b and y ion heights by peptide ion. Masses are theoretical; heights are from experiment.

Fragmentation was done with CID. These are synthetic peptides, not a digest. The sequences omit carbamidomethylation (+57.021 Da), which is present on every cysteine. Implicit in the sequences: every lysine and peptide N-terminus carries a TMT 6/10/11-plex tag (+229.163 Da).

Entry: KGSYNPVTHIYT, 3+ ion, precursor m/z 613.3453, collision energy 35
[283.129,34] (y2);
[472.745,448] (y8++);
[504.798,172] (b5++);
[533.272,34] (y4);
[553.324,34] (b6++);
[554.277,69] (y9++);
[602.858,344] (b7++);
[644.450,482] (b2);
[653.382,654] (b8++);
[721.911,999] (b9++);
[778.453,172] (b10++)

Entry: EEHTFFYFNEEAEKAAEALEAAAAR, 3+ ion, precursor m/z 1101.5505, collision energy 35
[359.213,70] (b1);
[388.230,10] (y4);
[437.219,20] (b5++);
[459.267,130] (y5);
[486.759,20] (y10++);
[488.255,150] (b2);
[510.753,40] (b6++);
[588.310,70] (y6);
[592.285,30] (b7++);
[625.314,120] (b3);
[701.394,250] (y7);
[722.840,20] (b9++);
[726.362,70] (b4);
[765.428,100] (y13++);
[772.431,270] (y8);
[787.362,40] (b10++);
[800.946,240] (y14++);
[851.883,50] (b11++);
[865.468,150] (y15++);
[873.430,90] (b5);
[887.402,60] (b12++);
[901.474,130] (y9);
[929.989,130] (y16++);
[951.923,40] (b13++);
[972.511,200] (y10);
[987.010,110] (y17++);
[1020.499,130] (b6);
[1043.548,290] (y11);
[1060.545,270] (y18++);
[1130.552,180] (b14++);
[1142.076,220] (y19++);
[1166.070,220] (b15++);
[1183.562,110] (b7);
[1201.589,150] (b16++);
[1215.611,270] (y20++);
[1266.110,390] (b17++);
[1289.145,330] (y21++);
[1301.629,90] (b18++);
[1330.631,100] (b8);
[1339.669,450] (y22++);
[1358.171,80] (b19++);
[1400.806,130] (y12);
[1408.198,500] (y23++);
[1422.692,380] (b20++);
[1444.673,60] (b9);
[1458.211,30] (b21++);
[1472.719,200] (y24++);
[1493.729,160] (b22++);
[1529.248,110] (b23++);
[1529.849,160] (y13);
[1564.766,200] (b24++);
[1573.716,999] (b10);
[1600.886,80] (y14);
[1702.759,90] (b11);
[1729.928,50] (y15);
[1773.796,10] (b12);
[1902.838,80] (b13);
[1973.014,20] (y17)

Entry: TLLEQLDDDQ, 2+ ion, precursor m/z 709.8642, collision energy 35
[262.103,130] (y2);
[331.218,50] (b1);
[377.130,120] (y3);
[444.302,130] (b2);
[492.157,390] (y4);
[557.386,639] (b3);
[605.241,400] (y5);
[686.429,769] (b4);
[733.300,370] (y6);
[814.487,729] (b5);
[862.342,320] (y7);
[927.571,999] (b6);
[975.427,120] (y8);
[1042.598,310] (b7);
[1088.511,30] (y9);
[1157.625,310] (b8);
[1272.652,380] (b9)

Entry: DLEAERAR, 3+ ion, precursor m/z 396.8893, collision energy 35
[175.119,100] (y1);
[201.632,160] (y3++);
[246.156,80] (y2);
[266.154,20] (y4++);
[301.672,999] (y5++);
[345.197,260] (b1);
[366.193,230] (y6++);
[402.257,10] (y3);
[422.735,579] (y7++);
[458.281,250] (b2);
[472.256,260] (b6++);
[507.775,150] (b7++);
[531.300,20] (y4);
[587.324,430] (b3);
[602.337,10] (y5);
[658.361,50] (b4);
[787.404,40] (b5)

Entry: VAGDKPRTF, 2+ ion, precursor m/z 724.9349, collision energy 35
[329.239,110] (b1);
[400.276,60] (b2);
[423.235,20] (y3);
[439.276,270] (y5++);
[457.297,30] (b3);
[465.295,20] (b5++);
[496.790,20] (y6++);
[513.821,10] (b6++);
[520.288,140] (y4);
[525.301,30] (y7++);
[560.819,70] (y8++);
[572.324,949] (b4);
[591.872,170] (b7++);
[642.395,200] (b8++);
[877.546,999] (y5);
[929.582,100] (b5);
[992.573,20] (y6);
[1049.594,80] (y7);
[1120.631,180] (y8)

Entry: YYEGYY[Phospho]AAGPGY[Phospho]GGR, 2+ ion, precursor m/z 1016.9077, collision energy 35
[289.162,20] (y3);
[372.147,10] (y7++);
[393.234,270] (b1);
[443.184,20] (y9++);
[532.192,80] (y4);
[556.297,390] (b2);
[564.699,20] (y10++);
[589.213,110] (y5);
[646.231,40] (y11++);
[685.339,999] (b3);
[686.266,849] (y6);
[739.263,10] (y13++);
[742.361,210] (b4);
[743.287,759] (y7);
[814.324,380] (y8);
[820.795,30] (y14++);
[885.361,430] (y9);
[905.424,410] (b5);
[1128.391,300] (y10);
[1148.454,340] (b6);
[1219.491,430] (b7);
[1290.528,659] (b8);
[1291.454,440] (y11);
[1347.550,470] (b9);
[1348.476,999] (y12);
[1444.602,30] (b10);
[1477.519,30] (y13);
[1501.624,50] (b11);
[1640.582,180] (y14);
[1744.653,80] (b12);
[1801.675,30] (b13);
[1858.696,60] (b14)

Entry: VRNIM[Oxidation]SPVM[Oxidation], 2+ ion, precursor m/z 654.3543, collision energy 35
[265.122,20] (y2);
[329.239,20] (b1);
[356.737,20] (b4++);
[362.174,160] (y3);
[430.255,60] (b5++);
[449.206,110] (y4);
[473.771,80] (b6++);
[485.340,40] (b2);
[490.239,20] (y8++);
[522.297,70] (b7++);
[571.831,999] (b8++);
[596.242,30] (y5);
[599.383,30] (b3);
[712.467,60] (b4);
[823.369,10] (y7);
[859.502,130] (b5);
[946.534,150] (b6);
[979.470,50] (y8);
[1142.655,120] (b8)

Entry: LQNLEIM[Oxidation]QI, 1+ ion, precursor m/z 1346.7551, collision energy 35
[471.313,60] (b2);
[585.356,140] (b3);
[698.440,230] (b4);
[827.482,889] (b5);
[940.567,999] (b6);
[1004.508,20] (y8);
[1087.602,310] (b7);
[1215.661,450] (b8)

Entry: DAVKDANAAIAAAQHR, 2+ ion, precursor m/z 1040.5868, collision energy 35
[345.197,30] (b1);
[416.234,30] (b2);
[511.274,20] (y4);
[515.303,30] (b3);
[582.311,30] (y5);
[622.356,20] (b8++);
[653.348,70] (y6);
[657.875,40] (b9++);
[714.417,40] (b10++);
[749.935,50] (b11++);
[766.432,40] (y7);
[783.439,60] (y13++);
[785.454,40] (b12++);
[820.972,30] (b13++);
[832.973,40] (y14++);
[837.469,50] (y8);
[868.492,999] (y15++);
[872.561,70] (b4);
[885.002,30] (b14++);
[908.506,50] (y9);
[953.531,70] (b15++);
[987.588,410] (b5);
[1022.549,70] (y10);
[1058.625,20] (b6);
[1093.586,509] (y11);
[1172.668,60] (b7);
[1208.613,120] (y12);
[1243.705,50] (b8);
[1314.742,70] (b9);
[1427.826,70] (b10);
[1498.863,40] (b11);
[1565.871,50] (y13);
[1569.900,40] (b12);
[1640.937,30] (b13);
[1664.939,10] (y14);
[1735.976,40] (y15);
[1768.996,30] (b14);
[1906.055,60] (b15)

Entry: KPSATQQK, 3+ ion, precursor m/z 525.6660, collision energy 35
[188.642,50] (y1++);
[294.218,749] (b1++);
[316.700,30] (y3++);
[342.744,40] (b2++);
[367.224,40] (y4++);
[376.276,769] (y1);
[386.260,280] (b3++);
[402.742,40] (y5++);
[421.779,460] (b4++);
[446.258,70] (y6++);
[472.302,589] (b5++);
[494.785,749] (y7++);
[504.334,999] (y2);
[536.332,410] (b6++);
[587.428,689] (b1);
[600.361,639] (b7++);
[632.393,529] (y3);
[684.481,70] (b2);
[733.441,340] (y4);
[771.513,40] (b3);
[804.478,160] (y5);
[842.550,70] (b4);
[891.510,140] (y6);
[943.598,90] (b5);
[988.562,929] (y7);
[1071.656,60] (b6);
[1199.715,20] (b7)

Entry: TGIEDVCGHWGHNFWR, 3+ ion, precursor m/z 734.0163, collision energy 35
[331.218,40] (b1);
[361.198,70] (y2);
[380.188,50] (y5++);
[388.239,40] (b2);
[408.699,10] (y6++);
[501.323,170] (b3);
[508.267,120] (y3);
[570.268,220] (y8++);
[598.779,140] (y9++);
[599.790,619] (b9++);
[622.310,260] (y4);
[630.366,200] (b4);
[678.794,410] (y10++);
[692.829,350] (b10++);
[721.340,310] (b11++);
[745.393,859] (b5);
[759.369,280] (y5);
[785.841,120] (y12++);
[789.870,110] (b12++);
[816.390,999] (y6);
[844.461,250] (b6);
[846.891,150] (b13++);
[850.363,50] (y13++);
[906.905,90] (y14++);
[920.425,220] (b14++);
[935.416,90] (y15++);
[1002.469,759] (y7);
[1004.492,330] (b7);
[1013.465,280] (b15++);
[1061.513,360] (b8);
[1139.528,50] (y8);
[1196.550,100] (y9);
[1198.572,120] (b9);
[1356.580,40] (y10);
[1384.652,20] (b10)

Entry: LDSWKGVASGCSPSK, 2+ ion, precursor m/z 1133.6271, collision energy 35
[343.254,10] (b1);
[376.276,170] (y1);
[458.281,210] (b2);
[463.308,20] (y2);
[476.242,10] (y7++);
[545.313,40] (b3);
[560.361,180] (y3);
[589.805,10] (y10++);
[622.874,20] (b7++);
[647.393,140] (y4);
[701.908,20] (b9++);
[730.419,30] (b10++);
[731.393,70] (b4);
[768.434,50] (y11++);
[807.423,60] (y5);
[810.434,30] (b11++);
[853.950,40] (b12++);
[861.474,60] (y12++);
[864.445,130] (y6);
[902.477,40] (b13++);
[904.990,999] (y13++);
[945.993,30] (b14++);
[951.477,220] (y7);
[962.504,110] (y14++);
[1022.514,270] (y8);
[1088.651,260] (b5);
[1121.582,50] (y9);
[1145.672,60] (b6);
[1178.604,250] (y10);
[1244.740,230] (b7);
[1315.777,130] (b8);
[1402.809,70] (b9);
[1459.831,30] (b10);
[1535.862,110] (y11);
[1619.862,30] (b11);
[1706.894,130] (b12);
[1721.941,20] (y12);
[1808.973,180] (y13);
[1890.978,30] (b14);
[1924.000,20] (y14)

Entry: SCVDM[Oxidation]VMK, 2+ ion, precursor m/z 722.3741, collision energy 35
[317.202,27] (b1);
[376.276,150] (y1);
[377.214,68] (y4++);
[477.233,55] (b2);
[507.316,110] (y2);
[576.301,68] (b3);
[606.385,41] (y3);
[691.328,999] (b4);
[753.420,356] (y4);
[838.364,27] (b5);
[868.447,68] (y5);
[937.432,68] (b6);
[967.515,27] (y6);
[1068.473,82] (b7);
[1127.546,27] (y7)